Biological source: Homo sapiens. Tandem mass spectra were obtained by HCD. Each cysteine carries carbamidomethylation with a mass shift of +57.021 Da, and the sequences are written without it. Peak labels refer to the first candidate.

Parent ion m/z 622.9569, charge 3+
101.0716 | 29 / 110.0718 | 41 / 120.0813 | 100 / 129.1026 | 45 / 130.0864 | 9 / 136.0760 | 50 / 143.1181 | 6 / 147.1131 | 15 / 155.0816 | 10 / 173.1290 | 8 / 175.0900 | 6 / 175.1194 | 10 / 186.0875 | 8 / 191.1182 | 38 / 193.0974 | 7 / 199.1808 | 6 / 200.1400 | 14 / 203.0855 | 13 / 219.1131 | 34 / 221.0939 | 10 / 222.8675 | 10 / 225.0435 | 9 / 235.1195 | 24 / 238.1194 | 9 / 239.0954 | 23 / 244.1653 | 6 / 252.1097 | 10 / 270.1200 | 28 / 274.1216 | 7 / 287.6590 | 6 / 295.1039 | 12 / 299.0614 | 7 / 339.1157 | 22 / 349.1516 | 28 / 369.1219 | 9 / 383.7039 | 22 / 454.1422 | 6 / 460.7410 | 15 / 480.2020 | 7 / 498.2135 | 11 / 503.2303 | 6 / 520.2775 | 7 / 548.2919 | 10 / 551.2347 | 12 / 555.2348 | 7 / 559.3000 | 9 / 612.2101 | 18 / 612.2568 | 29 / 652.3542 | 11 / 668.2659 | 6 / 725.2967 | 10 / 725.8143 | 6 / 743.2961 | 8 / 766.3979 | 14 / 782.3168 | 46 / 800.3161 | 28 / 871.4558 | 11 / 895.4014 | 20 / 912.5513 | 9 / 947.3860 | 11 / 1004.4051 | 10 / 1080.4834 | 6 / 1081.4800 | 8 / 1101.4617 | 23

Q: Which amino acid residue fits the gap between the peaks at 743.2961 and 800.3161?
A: The separation is 57.0200, consistent with glycine (G) at residue mass 57.0215.

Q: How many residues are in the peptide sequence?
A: Its length is 18 residues.

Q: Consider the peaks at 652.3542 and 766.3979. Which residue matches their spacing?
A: The gap comes to 114.0437. The residue that fits is asparagine (N), residue mass 114.0429.

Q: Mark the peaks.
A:
270.1200,y2+ +HN
498.2135,y4+ +PM
555.2348,y5+ +G
612.2568,y6+ +G
743.2961,y7+ +M
800.3161,y8+ +G
947.3860,y9+ +F
1004.4051,y10+ +G
1101.4617,y11+ +P
551.2347,y11++
219.1131,b2+ +FA
652.3542,b6+
766.3979,b7+ +N
383.7039,b7++
460.7410,b9++ +PG
252.1097,y2-H2O+
480.2020,y4-H2O+
668.2659,y13-NH3++
191.1182,a2+
155.0816,internal PG
200.1400,internal AK
235.1195,internal PH
110.0718,Imm-H
120.0813,Imm-F

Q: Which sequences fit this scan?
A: FAAKPHNPGFGMGGPMHN, near certain, 99%

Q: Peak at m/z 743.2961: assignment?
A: The signal at m/z 743.2961 corresponds to y7+, namely the last 7 residues (MGGPMHN), charge 1+.